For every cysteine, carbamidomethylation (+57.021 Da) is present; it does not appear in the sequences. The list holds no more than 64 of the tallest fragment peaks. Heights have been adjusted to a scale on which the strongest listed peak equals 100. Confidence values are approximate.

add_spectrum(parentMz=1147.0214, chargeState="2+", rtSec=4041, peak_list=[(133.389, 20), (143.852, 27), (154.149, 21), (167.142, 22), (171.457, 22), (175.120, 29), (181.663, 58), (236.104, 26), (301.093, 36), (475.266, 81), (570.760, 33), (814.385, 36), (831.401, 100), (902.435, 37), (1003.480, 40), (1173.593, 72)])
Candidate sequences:
- ASCLNSDGLSDGLTAPSGDAQTR, very likely, 90%
Chemical formula: C90H149N29O39S; Precursor neutral mass: 2292.028 Da; Residues whose order the peaks leave open: A1-D11, G12-L13, P16-D19, A20-T22
Identified fragments: 175.120 y1, 475.266 y4, 831.401 y8, 902.435 y9, 1003.480 y10, 1173.593 y12

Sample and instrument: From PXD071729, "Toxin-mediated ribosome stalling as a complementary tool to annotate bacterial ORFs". Sample source (organism): Mycobacterium tuberculosis H37Rv. Digestion was done with trypsin. Data were collected on Orbitrap Eclipse.